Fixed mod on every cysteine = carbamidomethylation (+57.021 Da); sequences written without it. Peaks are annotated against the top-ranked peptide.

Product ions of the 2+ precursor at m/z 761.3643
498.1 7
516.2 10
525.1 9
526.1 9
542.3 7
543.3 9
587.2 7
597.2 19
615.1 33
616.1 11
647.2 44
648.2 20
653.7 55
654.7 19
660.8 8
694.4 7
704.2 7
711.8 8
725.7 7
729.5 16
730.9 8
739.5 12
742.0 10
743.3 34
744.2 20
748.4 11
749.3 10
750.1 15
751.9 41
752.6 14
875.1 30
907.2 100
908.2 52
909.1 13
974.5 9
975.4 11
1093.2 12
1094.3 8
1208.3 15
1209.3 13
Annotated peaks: y5 (647.2), y7 (907.2), y9 (1093.2), y10 (1208.3), b6 (615.1), b8 (875.1), a6 (587.2), parent-H2O 2+ (751.9), b6 iso1 (616.1), y5 iso1 (648.2), y7 iso1 (908.2), y9 iso1 (1094.3), y10 iso1 (1209.3)
ID: TLVDGEPYPLDM(+15.99)R (confidence 0.60)

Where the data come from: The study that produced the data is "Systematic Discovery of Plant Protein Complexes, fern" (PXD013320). This one is from Ceratopteris richardii. Recorded for this sample: run type: fraction series; material: frond extract; extract: native extract, size exclusion chromatography. Cleavage enzyme: trypsin. Data acquired on Orbitrap Fusion. Fragments were measured at unit resolution, so match them within 0.5 m/z.